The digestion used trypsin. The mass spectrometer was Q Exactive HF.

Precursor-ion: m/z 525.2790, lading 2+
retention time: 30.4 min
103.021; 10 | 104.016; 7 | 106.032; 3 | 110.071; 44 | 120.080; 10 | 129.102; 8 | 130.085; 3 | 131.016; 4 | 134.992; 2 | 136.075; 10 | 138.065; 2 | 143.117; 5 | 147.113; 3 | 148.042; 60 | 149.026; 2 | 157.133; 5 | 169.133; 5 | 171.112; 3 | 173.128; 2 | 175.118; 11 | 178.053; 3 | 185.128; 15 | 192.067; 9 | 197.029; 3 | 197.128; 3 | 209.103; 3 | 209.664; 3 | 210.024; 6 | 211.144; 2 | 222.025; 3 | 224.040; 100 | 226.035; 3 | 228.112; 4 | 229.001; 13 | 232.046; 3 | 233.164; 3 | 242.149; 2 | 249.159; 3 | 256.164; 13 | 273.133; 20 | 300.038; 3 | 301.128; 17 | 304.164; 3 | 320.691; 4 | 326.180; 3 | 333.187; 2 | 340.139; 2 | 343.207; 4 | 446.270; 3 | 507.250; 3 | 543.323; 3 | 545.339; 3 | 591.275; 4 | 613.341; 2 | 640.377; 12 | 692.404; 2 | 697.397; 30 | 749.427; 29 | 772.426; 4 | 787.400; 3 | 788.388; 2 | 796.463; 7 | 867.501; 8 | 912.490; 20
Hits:
* HYGFVITGR [99%]
Calculated monoisotopic mass: 1048.5454 Da
Share of listed intensity explained: 30%
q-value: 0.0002
Precursor neutral mass: 1048.543 Da
Residues whose order the peaks leave open: T7-G8
Fragment matches: 110.071 is imm H, 749.427 is y7, 273.133 is a2, 912.490 is y8, 301.128 is b2, 175.118 is y1, 136.075 is imm Y, 120.080 is imm F, 446.270 is y4, 545.339 is y5, 304.164 is internal GFV, 340.139 is b3-H2O, 692.404 is y6, 333.187 is y3